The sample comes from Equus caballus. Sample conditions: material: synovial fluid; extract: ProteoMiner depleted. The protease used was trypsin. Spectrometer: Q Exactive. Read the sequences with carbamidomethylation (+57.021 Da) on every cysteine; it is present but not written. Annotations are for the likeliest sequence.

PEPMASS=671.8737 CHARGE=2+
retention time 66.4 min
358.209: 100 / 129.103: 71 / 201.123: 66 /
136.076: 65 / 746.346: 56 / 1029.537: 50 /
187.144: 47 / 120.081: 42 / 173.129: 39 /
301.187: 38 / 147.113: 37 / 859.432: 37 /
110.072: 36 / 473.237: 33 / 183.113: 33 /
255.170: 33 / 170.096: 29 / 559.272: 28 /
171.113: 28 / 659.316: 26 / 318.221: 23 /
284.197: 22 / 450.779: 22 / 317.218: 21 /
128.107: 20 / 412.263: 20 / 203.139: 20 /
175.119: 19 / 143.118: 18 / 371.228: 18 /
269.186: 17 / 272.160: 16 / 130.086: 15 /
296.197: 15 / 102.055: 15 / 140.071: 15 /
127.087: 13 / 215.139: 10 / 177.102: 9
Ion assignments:
mz,ion
147.113,y1
301.187,y3
358.209,y4
473.237,y5
659.316,y6
746.346,y7
859.432,y8
1029.537,y10
201.123,b2
371.228,b4
129.103,y1-18
130.086,y1-17
183.113,b2-18
296.197,b3-18
173.129,a2
143.118,int. IG-28
171.113,int. IG
187.144,int. TI-28
215.139,int. TI
272.160,int. TIG
284.197,int. IGL
Proposed sequence: VTIGLLSWDGPGK 99%
Mods: none; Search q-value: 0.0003; Protein: Inter-alpha-trypsin inhibitor heavy chain 4 (ITIH4, A0A3Q2H3F6); Residues: 897-909; Neutral mass: 1341.733 Da